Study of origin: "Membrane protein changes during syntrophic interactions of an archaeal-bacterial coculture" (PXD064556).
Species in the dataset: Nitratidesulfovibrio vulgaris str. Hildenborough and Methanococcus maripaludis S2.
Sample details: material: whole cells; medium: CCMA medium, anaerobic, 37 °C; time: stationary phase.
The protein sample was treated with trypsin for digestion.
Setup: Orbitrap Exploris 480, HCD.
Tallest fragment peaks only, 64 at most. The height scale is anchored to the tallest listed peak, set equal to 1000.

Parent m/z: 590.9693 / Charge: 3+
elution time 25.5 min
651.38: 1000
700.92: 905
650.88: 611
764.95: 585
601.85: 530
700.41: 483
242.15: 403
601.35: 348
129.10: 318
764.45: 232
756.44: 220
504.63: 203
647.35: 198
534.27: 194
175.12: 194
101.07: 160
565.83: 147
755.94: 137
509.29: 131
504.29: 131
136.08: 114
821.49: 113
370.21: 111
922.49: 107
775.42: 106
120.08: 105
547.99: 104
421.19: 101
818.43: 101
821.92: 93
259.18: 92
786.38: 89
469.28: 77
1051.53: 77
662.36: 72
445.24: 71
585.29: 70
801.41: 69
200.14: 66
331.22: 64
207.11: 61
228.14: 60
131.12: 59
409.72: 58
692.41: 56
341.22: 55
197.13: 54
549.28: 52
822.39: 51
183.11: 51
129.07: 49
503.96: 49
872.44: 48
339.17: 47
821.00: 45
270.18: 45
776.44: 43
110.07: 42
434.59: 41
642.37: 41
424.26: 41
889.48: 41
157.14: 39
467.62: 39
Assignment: KAYDNKEFQIIMDR, probability 0.90
Chemical formula: C78H123N21O24S | Theoretical neutral mass: 1769.8771 Da | Precursor mass error: +5.1 ppm | Intensity explained: 16% | Bonds covered: 8 of 13 | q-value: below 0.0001 | Observed mass: 1769.886 Da
Peaks accounted for: imm Q 101.07, imm F 120.08, imm Y 136.08, y1 175.12, b2-NH3 183.11, b2 200.14, y3 421.19, y4 534.27, precursor-NH3+++ 585.29, y5 647.35, y6 775.42, y12++ 786.38, y7 922.49, y8 1051.53
Probable second peptide in the scan: GALQVVAIKAPGFGERR (3+, m/z 590.35): b2 129.07, b3 242.15, y2 331.22, b4 370.21, b5 469.28, y7 818.43